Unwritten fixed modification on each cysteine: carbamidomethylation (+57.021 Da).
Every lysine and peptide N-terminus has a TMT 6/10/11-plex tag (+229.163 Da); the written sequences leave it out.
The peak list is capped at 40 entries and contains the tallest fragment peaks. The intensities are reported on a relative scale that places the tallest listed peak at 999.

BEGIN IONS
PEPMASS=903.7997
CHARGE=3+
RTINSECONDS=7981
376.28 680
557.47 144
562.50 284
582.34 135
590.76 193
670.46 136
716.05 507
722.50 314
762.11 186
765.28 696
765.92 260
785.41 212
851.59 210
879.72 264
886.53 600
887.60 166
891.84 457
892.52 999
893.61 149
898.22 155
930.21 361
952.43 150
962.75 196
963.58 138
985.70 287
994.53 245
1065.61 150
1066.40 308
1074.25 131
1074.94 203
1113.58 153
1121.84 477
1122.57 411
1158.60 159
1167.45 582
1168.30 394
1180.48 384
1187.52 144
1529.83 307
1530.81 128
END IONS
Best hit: LTIIDTPGFGDAVNNTECWK
Est. probability: 0.99
Next best: none
Modifications: only the fixed ones; Calculated mass: 2708.3885 Da; Error: -4.2 ppm; Explained intensity: 69%; Cleavages seen: 13 of 19; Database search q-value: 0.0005; Organism: Sparus aurata; Precursor neutral mass: 2708.377 Da; Order not fixed by the main ion series: L1-I3, P7-F9, G10-A12
Fragment assignments: y1 (376.28), y2 (562.50), y3 (722.50), y4 (851.59), y5 (952.43), y6 (1066.40), y7 (1180.48), y7(2+) (590.76), y11(2+) (762.11), y15(2+) (962.75), b3 (557.47), b4 (670.46), b5 (785.41), b6 (886.53), b9 (1187.52), b12(2+) (716.05), b13 (1529.83), b13(2+) (765.28), b15(2+) (879.72), b16(2+) (930.21), b17(2+) (994.53), b18(2+) (1074.94), b19(2+) (1167.45), b17-18(2+) (985.70), b18-18(2+) (1065.61), b19-18(2+) (1158.60), parent-18(3+) (898.22), b6+i (887.60), b13+i (1530.81)

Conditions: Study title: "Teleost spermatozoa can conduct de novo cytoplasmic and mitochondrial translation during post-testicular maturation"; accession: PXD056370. The biological source of the sample is Sparus aurata. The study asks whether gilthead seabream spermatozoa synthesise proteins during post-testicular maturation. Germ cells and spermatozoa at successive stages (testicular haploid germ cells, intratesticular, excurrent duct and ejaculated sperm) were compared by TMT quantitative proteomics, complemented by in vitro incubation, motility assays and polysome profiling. Peptides were generated by digestion with trypsin. Fragmentation | CID. Fragment m/z values are accurate only to about 0.5.